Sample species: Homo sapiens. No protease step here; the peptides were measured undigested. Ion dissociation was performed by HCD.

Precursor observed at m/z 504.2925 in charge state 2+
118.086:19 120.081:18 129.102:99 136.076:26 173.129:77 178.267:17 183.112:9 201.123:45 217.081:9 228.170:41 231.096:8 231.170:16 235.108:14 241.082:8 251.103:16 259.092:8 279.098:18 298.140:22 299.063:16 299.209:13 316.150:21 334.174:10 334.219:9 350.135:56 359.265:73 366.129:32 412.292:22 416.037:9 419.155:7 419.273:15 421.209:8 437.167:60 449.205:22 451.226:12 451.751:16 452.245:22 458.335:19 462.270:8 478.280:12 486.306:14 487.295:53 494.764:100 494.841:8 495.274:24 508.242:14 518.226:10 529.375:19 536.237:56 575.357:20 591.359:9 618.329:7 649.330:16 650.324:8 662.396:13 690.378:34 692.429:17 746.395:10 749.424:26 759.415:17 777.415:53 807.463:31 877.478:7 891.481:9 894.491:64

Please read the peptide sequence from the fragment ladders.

Precursor (2+) at m/z 504.2925: neutral mass 1006.570 Da.

The y ions, taken from the C-terminus, build up from water plus a proton (19.018):
y1 118.086: +99.068 = V
y2 231.170: +113.084 = L/I
y3 359.265: +128.095 = K
y4 458.335: +99.070 = V
y5 529.375: +71.040 = A
y6 692.429: +163.054 = Y
y7 807.463: +115.034 = D
y8 894.491: +87.028 = S
Delta (MH+ - last y): 113.09 = L/I

b ladder as read from the N-terminus, with a proton (1.007) as the base:
b2 201.123: +200.116 = a gap that could be L/I + S, or T + V
b3 316.150: +115.027 = D
b? 777.415: +461.265 = an unread stretch
Subtracting water and the last b ion from MH+: 212.15 = a gap that could be L/I + V

The assignment is ISDYAVKIV, and calculation gives its mass as 1006.570 Da. The mass differences alone cannot distinguish L from I.

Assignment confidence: near certain
Peak assignments: y1+ +V (118.086), y2+ +I (231.170), y3+ +K (359.265), y4+ +V (458.335), y5+ +A (529.375), y6+ +Y (692.429), y7+ +D (807.463), y8+ +S (894.491), b2+ +IS (201.123), b3+ +D (316.150), b7+ (777.415), b2-H2O+ (183.112), b3-H2O+ (298.140), a2+ (173.129), a7+ (749.424), int AVK (299.209), int YAV (334.174), int DYA (350.135), int SDY (366.129), int AVKI (412.292), int SDYA (437.167), int DYAV (449.205), int YAVK (462.270), imm Y (136.076)